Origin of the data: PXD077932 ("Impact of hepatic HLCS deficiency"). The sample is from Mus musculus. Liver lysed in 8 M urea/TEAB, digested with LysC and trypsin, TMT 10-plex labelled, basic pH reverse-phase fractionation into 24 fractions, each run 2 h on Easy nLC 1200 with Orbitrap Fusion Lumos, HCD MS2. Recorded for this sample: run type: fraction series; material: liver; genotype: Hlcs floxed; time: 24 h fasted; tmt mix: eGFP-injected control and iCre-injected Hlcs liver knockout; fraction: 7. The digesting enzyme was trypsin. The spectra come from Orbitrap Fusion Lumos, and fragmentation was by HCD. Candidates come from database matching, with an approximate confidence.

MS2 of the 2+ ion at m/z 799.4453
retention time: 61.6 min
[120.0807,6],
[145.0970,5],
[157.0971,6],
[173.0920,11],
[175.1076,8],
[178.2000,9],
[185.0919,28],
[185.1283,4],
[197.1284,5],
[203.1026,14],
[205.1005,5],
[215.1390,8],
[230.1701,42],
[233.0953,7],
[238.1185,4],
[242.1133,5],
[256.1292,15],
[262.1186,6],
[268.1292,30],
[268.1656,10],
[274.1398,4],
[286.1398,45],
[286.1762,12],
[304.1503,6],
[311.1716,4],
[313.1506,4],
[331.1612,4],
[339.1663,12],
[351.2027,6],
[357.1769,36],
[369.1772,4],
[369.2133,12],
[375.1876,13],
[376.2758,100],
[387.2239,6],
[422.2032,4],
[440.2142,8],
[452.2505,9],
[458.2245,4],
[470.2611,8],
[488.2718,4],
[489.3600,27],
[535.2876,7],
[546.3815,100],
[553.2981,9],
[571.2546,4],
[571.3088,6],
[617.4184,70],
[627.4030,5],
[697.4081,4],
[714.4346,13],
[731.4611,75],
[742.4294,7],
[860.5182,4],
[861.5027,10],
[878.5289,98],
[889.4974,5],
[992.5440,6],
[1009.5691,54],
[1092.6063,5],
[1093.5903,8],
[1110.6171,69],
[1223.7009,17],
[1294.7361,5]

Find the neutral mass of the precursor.
The value is 1596.876 Da, the product of (m/z − 1.00728) and 2.

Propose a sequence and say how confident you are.
TTTALTMFNAGIK[TMT6plex] - 99%

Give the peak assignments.
y1 = 376.2758 | y2 = 489.3600 | y3 = 546.3815 | y4 = 617.4184 | y5 = 731.4611 | y6 = 878.5289 | y7 = 1009.5691 | y8 = 1110.6171 | y9 = 1223.7009 | y10 = 1294.7361 | b2 = 203.1026 | b3 = 304.1503 | b4 = 375.1876 | b5 = 488.2718 | y5-17 = 714.4346 | y6-17 = 861.5027 | y7-17 = 992.5440 | y8-18 = 1092.6063 | y8-17 = 1093.5903 | b2-18 = 185.0919 | b3-18 = 286.1398 | b4-18 = 357.1769 | b5-18 = 470.2611 | b6-18 = 571.3088 | a2 = 175.1076 | int(TA-28) = 145.0970 | int(TA) = 173.0920 | int(AL) = 185.1283 | int(LT-18) = 197.1284 | int(TM-28) = 205.1005 | int(LT) = 215.1390 | int(TM) = 233.0953 | int(TTA-18) = 256.1292 | int(FN) = 262.1186 | int(TAL-18) = 268.1656 | int(TTA) = 274.1398 | int(TAL) = 286.1762 | int(TTAL) = 387.2239 | immonium F = 120.0807 | intact tag = 230.1701